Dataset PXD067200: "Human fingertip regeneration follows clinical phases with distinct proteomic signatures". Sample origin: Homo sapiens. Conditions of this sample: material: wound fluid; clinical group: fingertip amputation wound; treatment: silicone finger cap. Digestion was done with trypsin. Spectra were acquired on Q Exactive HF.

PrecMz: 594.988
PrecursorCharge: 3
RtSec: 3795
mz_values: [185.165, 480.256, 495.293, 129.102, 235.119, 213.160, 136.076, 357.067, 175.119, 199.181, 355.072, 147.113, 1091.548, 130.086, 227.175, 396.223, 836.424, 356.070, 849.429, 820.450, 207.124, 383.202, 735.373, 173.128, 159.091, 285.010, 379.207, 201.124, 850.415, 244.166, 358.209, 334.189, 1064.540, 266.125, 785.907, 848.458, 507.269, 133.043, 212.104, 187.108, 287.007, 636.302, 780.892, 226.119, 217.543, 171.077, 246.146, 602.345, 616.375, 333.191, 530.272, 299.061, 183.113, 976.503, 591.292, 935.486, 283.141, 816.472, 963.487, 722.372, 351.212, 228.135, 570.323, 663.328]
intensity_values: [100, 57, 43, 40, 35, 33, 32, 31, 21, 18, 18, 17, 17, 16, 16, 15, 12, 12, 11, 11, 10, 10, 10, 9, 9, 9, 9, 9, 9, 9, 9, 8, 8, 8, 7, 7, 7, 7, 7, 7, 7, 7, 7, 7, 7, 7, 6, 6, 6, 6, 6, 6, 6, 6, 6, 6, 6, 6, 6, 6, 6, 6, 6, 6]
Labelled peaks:
| m/z | ion |
|---|---|
| 185.165 | a2 |
| 480.256 | y4 |
| 213.160 | b2 |
| 836.424 | y7 |
| 383.202 | y3 |
| 379.207 | int(LGAH) |
| 334.189 | int(PHV) |
| 1064.540 | y9 |
| 266.125 | int(GAH) |
| 785.907 | y14^2 |
| 848.458 | b8 |
| 246.146 | y2 |
| 591.292 | y5-H2O |
| 935.486 | y8 |
| 722.372 | y6 |
| 351.212 | b7-H2O^2 |
| 228.135 | y2-H2O |
Sequence: VILGAHQEVNLEPHVQ
Chance of being right: 99%
Competing matches: none close
Chemical formula: C79H127N23O24
Intensity explained: 34%
Bond coverage: 8 of 15
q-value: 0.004
From protein: Plasminogen (PLG, P00747)
Location: 635-650
Organism: Homo sapiens
Stretches of unproven order: V1-I2, L3-Q7, L11-E12, V15-Q16